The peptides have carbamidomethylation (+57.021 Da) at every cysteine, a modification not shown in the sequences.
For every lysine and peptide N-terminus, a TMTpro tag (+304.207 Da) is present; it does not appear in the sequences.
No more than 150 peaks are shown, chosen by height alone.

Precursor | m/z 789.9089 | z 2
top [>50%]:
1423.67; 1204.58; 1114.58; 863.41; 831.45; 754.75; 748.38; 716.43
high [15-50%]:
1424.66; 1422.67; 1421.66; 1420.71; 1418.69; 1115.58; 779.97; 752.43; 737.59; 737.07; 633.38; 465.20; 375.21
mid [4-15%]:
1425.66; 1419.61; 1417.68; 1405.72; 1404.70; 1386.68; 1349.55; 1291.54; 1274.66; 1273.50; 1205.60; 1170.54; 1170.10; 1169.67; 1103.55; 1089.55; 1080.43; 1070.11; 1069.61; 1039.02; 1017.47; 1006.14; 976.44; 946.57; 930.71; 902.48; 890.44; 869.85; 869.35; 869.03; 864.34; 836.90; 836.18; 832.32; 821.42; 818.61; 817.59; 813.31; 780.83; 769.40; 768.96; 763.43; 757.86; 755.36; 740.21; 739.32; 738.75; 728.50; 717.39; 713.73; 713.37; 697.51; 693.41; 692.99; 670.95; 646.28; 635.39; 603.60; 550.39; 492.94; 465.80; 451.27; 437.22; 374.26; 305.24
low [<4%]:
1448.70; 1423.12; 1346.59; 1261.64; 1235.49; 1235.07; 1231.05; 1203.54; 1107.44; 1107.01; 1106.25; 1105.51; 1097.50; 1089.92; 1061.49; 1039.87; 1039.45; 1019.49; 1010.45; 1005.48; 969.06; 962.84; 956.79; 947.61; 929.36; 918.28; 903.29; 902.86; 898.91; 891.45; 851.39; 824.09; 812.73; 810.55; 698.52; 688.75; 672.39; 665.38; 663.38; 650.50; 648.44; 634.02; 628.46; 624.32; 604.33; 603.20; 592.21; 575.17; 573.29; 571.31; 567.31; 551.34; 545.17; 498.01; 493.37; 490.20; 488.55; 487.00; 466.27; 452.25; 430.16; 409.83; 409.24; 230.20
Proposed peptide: CPADDLLDSLR (99%)
Chemical formula: C60[13C]7H112N16[15N]2O23S
Calculated mass: 1577.8044 Da
Protein's organism: Streptomyces formicae
Neutral mass: 1577.803 Da
Residues the ladder does not order: none
Peak identities: 1114.58 is y10 | 716.43 is y6 | 1204.58 is b8 | 863.41 is b5 | 831.45 is y7 | 748.38 is b4 | 465.20 is b1 | 375.21 is y3 | 633.38 is b3 | 1115.58 is y10 13C | 1205.60 is b8 13C | 437.22 is a1 | 717.39 is y6 13C | 976.44 is b6 | 1017.47 is y9 | 1089.55 is b7 | 946.57 is y8 | 864.34 is b5 13C | 1291.54 is b9 | 1404.70 is b10 | 1386.68 is b10-H2O | 1405.72 is b10 13C | 832.32 is y7 13C | 490.20 is y4 | 1097.50 is y10-NH3 | 947.61 is y8 13C

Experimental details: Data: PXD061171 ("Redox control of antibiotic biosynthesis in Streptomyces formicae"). Sample species: Streptomyces formicae. Conditions of this sample: material: whole-cell biomass; medium: SFM agar; time: 5 days growth. Peptides were produced with trypsin as the protease. The mass spectrometer used was Orbitrap Eclipse, with CID as the fragmentation method. Expect fragment mass errors of up to 0.5 m/z.